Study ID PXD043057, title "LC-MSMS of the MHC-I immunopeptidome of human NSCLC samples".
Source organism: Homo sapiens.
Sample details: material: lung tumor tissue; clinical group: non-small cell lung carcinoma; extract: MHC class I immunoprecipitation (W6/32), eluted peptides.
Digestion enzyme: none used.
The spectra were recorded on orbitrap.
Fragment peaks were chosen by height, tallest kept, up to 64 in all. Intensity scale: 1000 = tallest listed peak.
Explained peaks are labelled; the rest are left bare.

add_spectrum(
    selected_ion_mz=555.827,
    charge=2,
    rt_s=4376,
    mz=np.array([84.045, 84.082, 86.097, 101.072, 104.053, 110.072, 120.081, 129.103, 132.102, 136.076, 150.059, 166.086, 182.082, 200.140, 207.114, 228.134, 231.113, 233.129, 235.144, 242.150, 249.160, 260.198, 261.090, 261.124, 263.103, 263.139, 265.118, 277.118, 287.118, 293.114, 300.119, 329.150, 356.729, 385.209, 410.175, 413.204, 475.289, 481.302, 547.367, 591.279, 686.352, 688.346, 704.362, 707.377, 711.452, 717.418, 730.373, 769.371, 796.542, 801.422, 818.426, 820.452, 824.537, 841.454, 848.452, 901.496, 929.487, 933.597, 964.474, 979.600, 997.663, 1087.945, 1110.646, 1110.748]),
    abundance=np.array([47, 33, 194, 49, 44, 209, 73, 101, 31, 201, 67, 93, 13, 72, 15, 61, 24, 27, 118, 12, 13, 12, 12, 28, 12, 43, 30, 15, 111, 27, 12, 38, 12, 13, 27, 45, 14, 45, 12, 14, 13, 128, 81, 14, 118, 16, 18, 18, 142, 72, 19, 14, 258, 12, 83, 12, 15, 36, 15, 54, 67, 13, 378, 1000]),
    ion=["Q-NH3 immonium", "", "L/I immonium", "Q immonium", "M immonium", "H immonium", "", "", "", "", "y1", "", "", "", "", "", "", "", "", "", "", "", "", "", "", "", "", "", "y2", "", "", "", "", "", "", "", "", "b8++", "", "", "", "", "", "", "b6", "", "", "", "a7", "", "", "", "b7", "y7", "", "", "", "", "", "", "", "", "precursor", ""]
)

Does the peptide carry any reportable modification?
No, there is none to report.

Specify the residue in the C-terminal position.
Methionine, written M.

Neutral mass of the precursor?
M = (m/z − 1.00728) × 2 = 1109.639 Da.

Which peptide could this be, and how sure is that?
IRTVIQIHM
Posterior probability: 0.95

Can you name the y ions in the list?
y1, y2 and y7.